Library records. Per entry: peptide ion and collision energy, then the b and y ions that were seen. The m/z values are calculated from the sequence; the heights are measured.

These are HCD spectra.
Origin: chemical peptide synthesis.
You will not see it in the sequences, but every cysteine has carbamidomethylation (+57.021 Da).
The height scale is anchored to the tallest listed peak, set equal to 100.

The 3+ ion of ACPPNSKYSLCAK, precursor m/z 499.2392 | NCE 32
<peaks>
147.113/5 <y1+>
218.150/5 <y2+>
232.075/16 <b2+>
378.181/5 <y3+>
491.265/2 <y4+>
535.769/4 <y9++>
559.769/2 <b10++>
578.297/6 <y5+>
584.295/31 <y10++>
632.821/100 <y11++>
741.360/7 <y6+>
869.455/3 <y7+>
956.487/4 <y8+>
1070.530/4 <y9+>
1118.530/2 <b10+>
1167.583/4 <y10+>
</peaks>

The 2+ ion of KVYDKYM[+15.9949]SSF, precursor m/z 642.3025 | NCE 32
<peaks>
166.086/52 <y1+>
228.171/32 <b2+>
253.118/35 <y2+>
340.150/6 <y3+>
391.234/6 <b3+>
506.261/23 <b4+>
516.247/6 <b8++>
559.763/10 <b9++>
634.356/10 <b5+>
650.249/10 <y5+>
778.344/19 <y6+>
797.419/10 <b6+>
893.371/26 <y7+>
944.455/10 <b7+>
1056.434/100 <y8+>
1155.503/26 <y9+>
</peaks>

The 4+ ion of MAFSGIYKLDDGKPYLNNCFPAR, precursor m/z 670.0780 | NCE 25
<peaks>
175.119/2 <y1+>
203.085/23 <b2+>
343.209/7 <y3+>
350.153/6 <b3+>
437.185/2 <b4+>
490.277/5 <y4+>
621.297/2 <b11++>
626.301/8 <y10++>
649.808/3 <b12++>
650.308/3 <y5+>
691.007/3 <y17+++>
718.859/4 <y12++>
747.709/20 <y19+++>
764.351/5 <y6+>
770.354/3 <b7+>
776.372/3 <y13++>
776.720/37 <y20+++>
825.742/100 <y21+++>
833.886/5 <y14++>
849.421/48 <y22+++>
890.428/3 <y15++>
1036.007/2 <y17++>
1251.594/4 <y10+>
</peaks>